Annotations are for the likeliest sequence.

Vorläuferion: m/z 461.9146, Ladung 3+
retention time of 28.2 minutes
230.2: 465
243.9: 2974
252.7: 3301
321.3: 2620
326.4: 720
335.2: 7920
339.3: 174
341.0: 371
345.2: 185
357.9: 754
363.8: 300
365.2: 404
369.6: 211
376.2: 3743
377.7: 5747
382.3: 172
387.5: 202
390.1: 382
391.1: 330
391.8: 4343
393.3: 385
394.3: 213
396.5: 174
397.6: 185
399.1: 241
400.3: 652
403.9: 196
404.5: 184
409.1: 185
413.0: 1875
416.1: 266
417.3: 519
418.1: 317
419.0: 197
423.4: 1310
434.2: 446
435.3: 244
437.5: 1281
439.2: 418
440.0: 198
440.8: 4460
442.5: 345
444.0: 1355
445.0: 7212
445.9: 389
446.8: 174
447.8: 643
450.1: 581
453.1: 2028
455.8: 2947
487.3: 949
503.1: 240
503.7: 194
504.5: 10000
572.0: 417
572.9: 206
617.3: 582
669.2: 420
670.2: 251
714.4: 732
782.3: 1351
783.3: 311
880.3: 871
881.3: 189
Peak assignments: {"y2++": 252.7, "b5-H3PO4++": 335.2, "y4++": 357.9, "y1": 376.2, "b6-H3PO4++": 391.8, "b6++": 440.8, "y2-NH3": 487.3, "b7++ or y2": 504.5, "y3": 617.3, "b5-H3PO4": 669.2, "y4": 714.4, "b6-H3PO4": 782.3, "b6-H3PO4 M+1": 783.3, "b6": 880.3}
Rank 1: (tmt)-DSAS(ph)PIQK(tmt)
Probability correct: 80%
Lower-ranked matches: (tmt)-DS(ph)ASPIQK(tmt), probability 15%
These differ only in where the modification sits.
Taxon: Mus musculus

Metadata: The sample comes from Mus musculus. Sample conditions: strain: Collaborative Cross strains (mixed in multiplex); material: liver; treatment: fasted 6 hours; extract: Fe-NTA phosphopeptide enrichment; multiplexed samples: male and female mice of 58 Collaborative Cross strains plus pooled reference. For digestion, trypsin was used. Fragmentation type: CID. Fragment tolerance: 0.5 m/z.